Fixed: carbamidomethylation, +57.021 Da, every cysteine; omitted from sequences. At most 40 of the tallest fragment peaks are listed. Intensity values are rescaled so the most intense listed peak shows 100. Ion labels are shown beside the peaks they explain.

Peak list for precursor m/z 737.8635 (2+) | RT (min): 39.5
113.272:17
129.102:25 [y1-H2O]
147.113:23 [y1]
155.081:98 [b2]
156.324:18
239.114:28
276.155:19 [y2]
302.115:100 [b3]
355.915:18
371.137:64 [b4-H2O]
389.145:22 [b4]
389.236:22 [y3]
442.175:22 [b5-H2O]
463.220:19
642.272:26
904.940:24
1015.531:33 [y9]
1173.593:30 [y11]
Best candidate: (+26)-AGM(ox)SAEQAQGLLEK - very likely, 90%
Calculated monoisotopic mass: 1473.7133 Da
Precursor mass error: -0.6 ppm
Bonds covered: 7 of 13
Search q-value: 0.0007
Taxon: Homo sapiens
Observed mass: 1473.712 Da
Stretches of unproven order: A1-G2, E6-L11

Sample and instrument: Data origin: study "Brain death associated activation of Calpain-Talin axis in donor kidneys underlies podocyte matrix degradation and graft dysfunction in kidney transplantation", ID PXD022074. The sample was prepared from Homo sapiens. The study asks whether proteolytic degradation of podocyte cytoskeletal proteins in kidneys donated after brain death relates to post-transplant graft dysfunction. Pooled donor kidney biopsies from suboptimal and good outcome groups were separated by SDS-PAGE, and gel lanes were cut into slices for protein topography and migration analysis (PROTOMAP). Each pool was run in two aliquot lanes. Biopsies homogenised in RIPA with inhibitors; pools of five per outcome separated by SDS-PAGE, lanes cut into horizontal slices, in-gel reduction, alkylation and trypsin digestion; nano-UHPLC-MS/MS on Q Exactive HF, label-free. Experimental condition: run type: fraction series; material: kidney cortex biopsy, pooled; fraction: gel slice 19. Protein digestion was performed with trypsin. Acquisition instrument: Q Exactive HF.